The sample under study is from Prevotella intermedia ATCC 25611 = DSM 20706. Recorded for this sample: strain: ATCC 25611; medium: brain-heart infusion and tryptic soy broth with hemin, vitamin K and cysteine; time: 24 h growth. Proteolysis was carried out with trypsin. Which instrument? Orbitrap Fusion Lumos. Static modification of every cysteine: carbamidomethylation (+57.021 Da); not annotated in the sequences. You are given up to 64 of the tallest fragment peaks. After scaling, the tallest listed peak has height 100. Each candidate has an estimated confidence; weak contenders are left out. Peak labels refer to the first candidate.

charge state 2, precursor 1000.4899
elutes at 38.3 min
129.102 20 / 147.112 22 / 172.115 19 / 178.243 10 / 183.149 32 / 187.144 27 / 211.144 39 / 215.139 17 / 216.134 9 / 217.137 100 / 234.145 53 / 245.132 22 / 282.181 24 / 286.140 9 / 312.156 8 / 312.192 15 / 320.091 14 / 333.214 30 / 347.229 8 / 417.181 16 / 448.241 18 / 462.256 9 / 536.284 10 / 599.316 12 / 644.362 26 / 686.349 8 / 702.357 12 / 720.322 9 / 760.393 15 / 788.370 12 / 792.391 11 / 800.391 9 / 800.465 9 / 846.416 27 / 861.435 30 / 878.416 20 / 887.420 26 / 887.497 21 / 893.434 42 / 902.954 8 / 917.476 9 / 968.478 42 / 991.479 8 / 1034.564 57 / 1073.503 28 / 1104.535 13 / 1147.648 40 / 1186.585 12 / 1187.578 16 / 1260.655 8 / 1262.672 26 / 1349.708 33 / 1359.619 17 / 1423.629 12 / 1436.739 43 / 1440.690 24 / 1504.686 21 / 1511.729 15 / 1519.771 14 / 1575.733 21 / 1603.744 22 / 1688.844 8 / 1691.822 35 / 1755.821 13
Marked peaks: 147.112 (y1 +K), 234.145 (y2 +S), 347.229 (y3 +L), 462.256 (y4 +D), 599.316 (y5 +H), 686.349 (y6 +S), 800.391 (y7 +N), 887.420 (y8 +S), 1073.503 (y9 +W), 1186.585 (y10 +I), 1504.686 (y14), 1575.733 (y15 +A), 788.370 (y15(2+)), 893.434 (y17(2+) +PL), 215.139 (b2 +TL), 312.192 (b3 +P), 129.102 (y1-H2O), 216.134 (y2-H2O), 1440.690 (y14-CH4SO), 1511.729 (y15-CH4SO), 861.435 (y17-CH4SO(2+)), 187.144 (a2), 282.181 (int. PLA)
Top hit: TLPLAGGGM(+15.99)IWSNSHDLSK
Match confidence: 90%
Modifications: oxidation on M9 | Monoisotopic mass: 1998.9833 Da | Explained intensity: 34% | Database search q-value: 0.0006 | Source protein: DegT/DnrJ/EryC1/StrS aminotransferase family protein (CTM62_01155, A0A2D3L4G1) | Location: 147-165 | Organism: Prevotella intermedia | Measured neutral mass: 1998.965 Da | Residues whose order the peaks leave open: T1-L2, G6-M9